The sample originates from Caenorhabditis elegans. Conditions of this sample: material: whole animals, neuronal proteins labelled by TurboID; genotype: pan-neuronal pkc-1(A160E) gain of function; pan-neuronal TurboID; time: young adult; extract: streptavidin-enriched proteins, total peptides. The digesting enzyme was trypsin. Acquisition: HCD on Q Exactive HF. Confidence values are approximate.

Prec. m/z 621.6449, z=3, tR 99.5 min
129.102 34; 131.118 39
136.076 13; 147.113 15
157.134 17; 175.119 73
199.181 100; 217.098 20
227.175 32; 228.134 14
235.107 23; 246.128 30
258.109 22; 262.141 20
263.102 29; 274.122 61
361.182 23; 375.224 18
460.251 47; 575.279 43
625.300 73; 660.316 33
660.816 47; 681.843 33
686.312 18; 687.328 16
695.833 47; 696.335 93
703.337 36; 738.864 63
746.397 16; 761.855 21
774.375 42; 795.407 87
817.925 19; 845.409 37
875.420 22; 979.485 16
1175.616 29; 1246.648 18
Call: LC(+57.02)LNIC(+57.02)VGESGDRLTR (prob. 90%)
Elemental formula: C75H131N25O26S2
Backbone bonds with an ion: 6 of 15
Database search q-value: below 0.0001
Order not fixed by the main ion series: C6-T15
Fragment assignments:
175.119 → y1
625.300 → y11(2+)
681.843 → y12(2+)
738.864 → y13(2+)
795.407 → y14(2+)
875.420 → y15(2+)
274.122 → b2
246.128 → a2
Further peaks fit a co-eluting peptide: VKADRDESSPYAAMLAAQDVADR, charge 4, m/z 620.55; its peaks: y3 361.182, y4 460.251, y5 575.279, y6 703.337, y7 774.375, y8 845.409